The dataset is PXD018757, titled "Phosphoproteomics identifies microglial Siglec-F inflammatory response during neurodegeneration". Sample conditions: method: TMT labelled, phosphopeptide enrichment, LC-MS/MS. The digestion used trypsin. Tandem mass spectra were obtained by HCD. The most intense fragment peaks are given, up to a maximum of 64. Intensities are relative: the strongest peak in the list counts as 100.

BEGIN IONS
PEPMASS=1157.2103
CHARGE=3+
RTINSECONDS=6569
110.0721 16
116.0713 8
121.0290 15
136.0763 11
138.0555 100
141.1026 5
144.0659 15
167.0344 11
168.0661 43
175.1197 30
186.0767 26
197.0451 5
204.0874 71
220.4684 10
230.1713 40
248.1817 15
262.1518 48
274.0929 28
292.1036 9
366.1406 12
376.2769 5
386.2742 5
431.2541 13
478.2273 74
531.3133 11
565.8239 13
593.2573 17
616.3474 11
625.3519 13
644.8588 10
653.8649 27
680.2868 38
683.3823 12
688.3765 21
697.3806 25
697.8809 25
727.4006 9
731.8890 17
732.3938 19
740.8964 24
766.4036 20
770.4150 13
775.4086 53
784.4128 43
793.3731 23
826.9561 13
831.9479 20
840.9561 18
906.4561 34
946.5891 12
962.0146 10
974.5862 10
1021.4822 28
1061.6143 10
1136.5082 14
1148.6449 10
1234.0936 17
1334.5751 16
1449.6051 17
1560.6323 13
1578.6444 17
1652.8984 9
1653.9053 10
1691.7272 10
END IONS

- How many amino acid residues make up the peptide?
  Its length is 30 residues.

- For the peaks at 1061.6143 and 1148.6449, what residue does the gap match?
  The observed gap, 87.0306, agrees with the residue mass of serine (S), 87.0320.

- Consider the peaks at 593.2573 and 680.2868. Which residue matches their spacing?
  The gap is 87.0295, which matches serine (S), residue mass 87.0320.

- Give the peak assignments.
  175.1197 is y1, 230.1713 is whole tag, 262.1518 is y2, 386.2742 is b1, 431.2541 is b6++, 478.2273 is y4, 531.3133 is b8++, 565.8239 is b9-H2O++, 593.2573 is y5, 616.3474 is b10-H2O++, 625.3519 is b10++, 644.8588 is b11-H2O++, 653.8649 is b11++, 680.2868 is y6, 688.3765 is b12-H2O++, 697.3806 is b12++, 697.8809 is b12++ isotope, 731.8890 is b13-H2O++, 732.3938 is b13-H2O++ isotope, 740.8964 is b13++, 775.4086 is b14-H2O++, 784.4128 is b14++, 793.3731 is y7, 831.9479 is b15-H2O++, 840.9561 is b15++, 906.4561 is y8, 946.5891 is a7, 962.0146 is b17++, 974.5862 is b7, 1021.4822 is y9, 1061.6143 is b8, 1136.5082 is y10, 1148.6449 is b9, 1334.5751 is y12-H3PO4, 1449.6051 is y13-H3PO4, 1578.6444 is y14-H3PO4, 1691.7272 is y15-H3PO4

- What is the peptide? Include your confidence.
  (tmt)-RLSTSSLSSTGSSSLLEDS(ph)EDDLLSDSESR [high, 99%]

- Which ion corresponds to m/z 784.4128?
  Ion b14++ is the peak at m/z 784.4128: the first 14 residues (RLSTSSLSSTGSSS), charge 2+.

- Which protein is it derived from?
  Inositol-trisphosphate 3-kinase A (Itpka, Q8R071), residues 117 to 146.

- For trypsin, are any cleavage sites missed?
  1 (after R1).

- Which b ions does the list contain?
  b1, b6, b7, b8, b9, b10, b11, b12, b13, b14, b15 and b17.